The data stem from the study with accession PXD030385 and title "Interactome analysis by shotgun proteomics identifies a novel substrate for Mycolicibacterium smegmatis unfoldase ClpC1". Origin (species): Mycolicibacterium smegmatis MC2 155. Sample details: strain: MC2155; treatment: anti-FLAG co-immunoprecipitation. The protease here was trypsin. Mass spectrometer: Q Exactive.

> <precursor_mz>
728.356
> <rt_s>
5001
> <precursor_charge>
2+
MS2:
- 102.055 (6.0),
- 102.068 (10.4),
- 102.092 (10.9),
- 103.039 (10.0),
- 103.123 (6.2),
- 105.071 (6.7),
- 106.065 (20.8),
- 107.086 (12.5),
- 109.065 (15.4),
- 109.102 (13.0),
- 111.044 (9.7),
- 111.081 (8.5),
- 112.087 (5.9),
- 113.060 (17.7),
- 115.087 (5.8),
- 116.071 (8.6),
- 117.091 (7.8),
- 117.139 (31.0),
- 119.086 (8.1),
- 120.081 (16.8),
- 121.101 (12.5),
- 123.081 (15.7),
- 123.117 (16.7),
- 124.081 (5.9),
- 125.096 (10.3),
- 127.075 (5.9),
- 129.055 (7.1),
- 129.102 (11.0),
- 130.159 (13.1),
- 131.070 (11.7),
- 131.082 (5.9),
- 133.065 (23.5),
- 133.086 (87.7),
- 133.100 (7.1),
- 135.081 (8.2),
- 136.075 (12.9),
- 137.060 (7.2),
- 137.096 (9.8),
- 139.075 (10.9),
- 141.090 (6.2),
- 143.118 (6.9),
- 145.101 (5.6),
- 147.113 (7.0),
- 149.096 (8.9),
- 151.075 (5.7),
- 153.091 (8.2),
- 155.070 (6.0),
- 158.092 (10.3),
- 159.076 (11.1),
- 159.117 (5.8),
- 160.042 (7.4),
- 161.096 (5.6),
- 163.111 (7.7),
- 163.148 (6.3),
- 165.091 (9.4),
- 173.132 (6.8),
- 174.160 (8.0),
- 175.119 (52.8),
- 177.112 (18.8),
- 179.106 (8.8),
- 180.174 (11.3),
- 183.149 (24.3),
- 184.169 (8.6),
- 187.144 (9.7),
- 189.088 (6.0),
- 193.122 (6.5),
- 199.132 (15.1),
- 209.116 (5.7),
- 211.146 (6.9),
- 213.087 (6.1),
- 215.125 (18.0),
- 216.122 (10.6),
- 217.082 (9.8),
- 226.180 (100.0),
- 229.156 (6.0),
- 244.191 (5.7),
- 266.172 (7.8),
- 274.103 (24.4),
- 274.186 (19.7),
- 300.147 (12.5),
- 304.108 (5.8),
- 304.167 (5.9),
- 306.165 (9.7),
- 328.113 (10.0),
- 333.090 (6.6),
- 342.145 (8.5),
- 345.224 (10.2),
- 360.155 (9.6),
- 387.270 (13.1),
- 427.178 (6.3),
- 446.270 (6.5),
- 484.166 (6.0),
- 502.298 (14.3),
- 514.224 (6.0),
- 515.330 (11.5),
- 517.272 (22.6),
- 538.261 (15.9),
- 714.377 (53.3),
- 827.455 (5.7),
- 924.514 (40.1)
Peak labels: 175.119 (y1), 387.270 (y3), 502.298 (y4), 714.377 (y6), 827.455 (y7), 924.514 (y8), 360.155 (b3), 158.092 (y1-NH3), 342.145 (b3-H2O), 112.087 (imm. R-NH3), 120.081 (imm. F)
Best match: (-17.03)-QFTGDPLPDDVLR
P(correct): 0.99
Modifications: cyclisation to pyroglutamate on the N-terminus
Monoisotopic mass: 1454.7042 Da
Share of listed intensity explained: 18%
Backbone bonds with an ion: 7 of 12
Protein match: Nitroreductase (MSMEI_5022, I7GDL6)
Protein's organism: Mycolicibacterium smegmatis